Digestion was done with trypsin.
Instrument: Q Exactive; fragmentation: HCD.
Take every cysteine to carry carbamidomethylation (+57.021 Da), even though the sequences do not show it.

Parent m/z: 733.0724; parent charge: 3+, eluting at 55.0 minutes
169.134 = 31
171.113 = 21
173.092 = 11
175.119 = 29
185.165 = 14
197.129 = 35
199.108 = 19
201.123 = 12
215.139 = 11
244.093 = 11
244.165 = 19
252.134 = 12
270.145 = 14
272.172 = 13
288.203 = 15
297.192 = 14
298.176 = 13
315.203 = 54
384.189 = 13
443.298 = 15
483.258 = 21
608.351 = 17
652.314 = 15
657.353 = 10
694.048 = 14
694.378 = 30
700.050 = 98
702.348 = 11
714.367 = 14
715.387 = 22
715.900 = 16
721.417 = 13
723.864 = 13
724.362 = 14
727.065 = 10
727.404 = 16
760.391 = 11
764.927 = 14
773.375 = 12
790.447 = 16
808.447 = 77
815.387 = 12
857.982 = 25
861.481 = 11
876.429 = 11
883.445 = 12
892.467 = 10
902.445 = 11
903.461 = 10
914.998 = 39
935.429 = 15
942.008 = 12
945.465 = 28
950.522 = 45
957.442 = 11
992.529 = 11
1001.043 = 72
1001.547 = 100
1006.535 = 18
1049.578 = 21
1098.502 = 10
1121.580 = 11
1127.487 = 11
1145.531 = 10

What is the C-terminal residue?
Lysine, symbol K.

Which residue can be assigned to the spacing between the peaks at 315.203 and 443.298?
Measured gap 128.095 versus residue mass 128.095: a match to lysine (K).

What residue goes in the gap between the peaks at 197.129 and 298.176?
The gap is 101.047, which matches threonine (T), residue mass 101.048.

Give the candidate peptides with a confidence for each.
VPTANVSVVDLTCRLEKPAK
Probability correct: 0.99

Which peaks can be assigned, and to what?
[(169.134, "a2"), (171.113, "internal-PT-CO"), (173.092, "internal-TA"), (197.129, "b2"), (199.108, "internal-PT"), (201.123, "y2-NH3"), (215.139, "internal-LT"), (252.134, "internal-PTA-H2O"), (270.145, "internal-PTA"), (297.192, "y3-H2O"), (298.176, "b3"), (315.203, "y3"), (384.189, "internal-PTAN"), (443.298, "y4"), (483.258, "b5"), (608.351, "y10++"), (657.353, "y11-NH3++"), (700.050, "y19+++"), (727.065, "prec-H2O+++"), (727.404, "prec-NH3+++"), (764.927, "y13++"), (808.447, "y14++"), (857.982, "y15++"), (914.998, "y16++"), (942.008, "b17++"), (950.522, "y17++"), (992.529, "y18-NH3++"), (1001.043, "y18++"), (1001.547, "y8"), (1049.578, "y19++")]